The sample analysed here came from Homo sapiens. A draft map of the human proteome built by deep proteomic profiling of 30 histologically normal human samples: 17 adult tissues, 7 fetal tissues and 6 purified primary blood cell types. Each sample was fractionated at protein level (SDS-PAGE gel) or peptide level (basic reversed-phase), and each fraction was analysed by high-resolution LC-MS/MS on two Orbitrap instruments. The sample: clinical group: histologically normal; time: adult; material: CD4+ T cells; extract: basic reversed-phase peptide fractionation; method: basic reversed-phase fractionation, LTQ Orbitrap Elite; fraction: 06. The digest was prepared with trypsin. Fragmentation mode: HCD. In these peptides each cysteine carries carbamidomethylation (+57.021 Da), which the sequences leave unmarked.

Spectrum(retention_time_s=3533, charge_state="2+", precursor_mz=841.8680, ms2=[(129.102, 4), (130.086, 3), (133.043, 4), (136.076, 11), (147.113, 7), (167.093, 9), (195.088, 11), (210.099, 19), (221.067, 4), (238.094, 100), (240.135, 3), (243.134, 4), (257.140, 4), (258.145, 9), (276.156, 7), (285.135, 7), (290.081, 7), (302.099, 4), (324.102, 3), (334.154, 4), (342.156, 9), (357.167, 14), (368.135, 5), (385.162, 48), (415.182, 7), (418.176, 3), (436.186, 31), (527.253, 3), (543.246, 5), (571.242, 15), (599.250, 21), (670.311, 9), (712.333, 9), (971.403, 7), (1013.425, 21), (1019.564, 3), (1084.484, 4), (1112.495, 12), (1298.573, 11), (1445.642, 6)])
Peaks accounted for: 129.10 (y1-18), 130.09 (y1-17), 133.04 (imm. C(cam)), 136.08 (imm. Y), 147.11 (y1), 210.10 (a2), 238.09 (b2), 243.13 (internal EL), 257.14 (internal HF-28), 258.15 (y2-18), 276.16 (y2), 285.14 (internal HF), 290.08 (internal CE), 302.10 (internal GDE), 324.10 (internal YC), 334.15 (internal FW), 357.17 (a3), 385.16 (b3), 415.18 (internal GDEL), 418.18 (y3-18), 436.19 (y3), 543.25 (a4), 571.24 (b4), 599.25 (y4), 670.31 (b5), 712.33 (y5), 971.40 (b8), 1013.43 (y8), 1084.48 (b9), 1112.50 (y9), 1298.57 (y10), 1445.64 (y11)
Assignment: [Carbamyl]-GHFWVGDELYCEK
Match confidence: 99%
Modified residues: carbamylation on the N-terminus; Theoretical neutral mass: 1681.7195 Da; Mass error: +1.2 ppm; Share of listed intensity explained: 90%; Backbone bonds with an ion: 9 of 12; Species: Homo sapiens; Precursor neutral mass: 1681.721 Da; Residues whose order the peaks leave open: G1-H2, G6-E8